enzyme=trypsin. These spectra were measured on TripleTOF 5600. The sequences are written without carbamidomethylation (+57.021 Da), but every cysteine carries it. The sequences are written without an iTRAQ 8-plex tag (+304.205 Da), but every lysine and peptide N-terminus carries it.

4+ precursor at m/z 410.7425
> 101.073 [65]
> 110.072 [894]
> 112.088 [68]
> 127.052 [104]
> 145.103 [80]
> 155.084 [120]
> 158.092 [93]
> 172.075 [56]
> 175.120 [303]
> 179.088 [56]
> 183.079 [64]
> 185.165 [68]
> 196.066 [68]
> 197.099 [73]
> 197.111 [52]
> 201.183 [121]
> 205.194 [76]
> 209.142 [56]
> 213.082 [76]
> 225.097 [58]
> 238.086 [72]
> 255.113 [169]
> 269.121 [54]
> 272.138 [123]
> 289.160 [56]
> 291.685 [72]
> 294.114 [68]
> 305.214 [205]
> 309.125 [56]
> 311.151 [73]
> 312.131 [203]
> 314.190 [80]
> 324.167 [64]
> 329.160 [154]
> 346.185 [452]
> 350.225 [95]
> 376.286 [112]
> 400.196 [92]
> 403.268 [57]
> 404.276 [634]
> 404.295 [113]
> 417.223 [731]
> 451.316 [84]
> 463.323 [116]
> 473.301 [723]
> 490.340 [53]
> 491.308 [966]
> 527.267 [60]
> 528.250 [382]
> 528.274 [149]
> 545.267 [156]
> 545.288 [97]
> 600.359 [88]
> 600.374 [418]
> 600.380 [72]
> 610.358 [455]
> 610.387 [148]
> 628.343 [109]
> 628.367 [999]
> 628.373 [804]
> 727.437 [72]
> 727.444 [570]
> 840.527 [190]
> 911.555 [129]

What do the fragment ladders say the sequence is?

The neutral mass is 1638.941 Da for the 4+ precursor at m/z 410.7425.

y ions read from the C-terminal end; the starting point is water plus a proton (19.018):
y1 175.120: +156.102 = R
y2 289.160: +114.040 = N
y3 346.185: +57.025 = G
y4 417.223: +71.038 = A
y5 545.288: +128.065 = Q
Taking the last y ion from MH+ leaves 1094.66 = a stretch that the mass alone does not identify

b ladder (N-terminus first), start = proton (1.007):
b1 404.276: +403.269 = V with the terminal +304.21
b2 491.308: +87.032 = S
b3 628.373: +137.065 = H
b4 727.437: +99.064 = V
b5 840.527: +113.090 = L/I
b6 911.555: +71.028 = A

Between the cleavages of b 911.555 and y 545.288, by the precursor mass: 184.11 = a gap that could be A + L/I

Reading, N- to C-terminus: VSHVLA{184.11}QAGNR (unresolved stretches are given as masses). Leu and Ile weigh the same, so both are written L.

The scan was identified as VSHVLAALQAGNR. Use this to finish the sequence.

The gap of 184.11 is AL, calculated 184.121.
Total: 1638.947 Da calculated, 1638.941 Da from the precursor.

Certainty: near certain
Annotation: 175.120 [y1], 289.160 [y2], 346.185 [y3], 417.223 [y4], 545.288 [y5], 404.276 [b1], 491.308 [b2], 628.373 [b3], 727.437 [b4], 840.527 [b5], 911.555 [b6], 158.092 [y1-NH3], 272.138 [y2-NH3], 329.160 [y3-NH3], 400.196 [y4-NH3], 528.250 [y5-NH3], 473.301 [b2-H2O], 610.358 [b3-H2O], 376.286 [a1], 463.323 [a2], 600.374 [a3], 225.097 [internal SH], 324.167 [internal SHV], 110.072 [Imm-H], 112.088 [Imm-R-NH3], 305.214 [tag ion]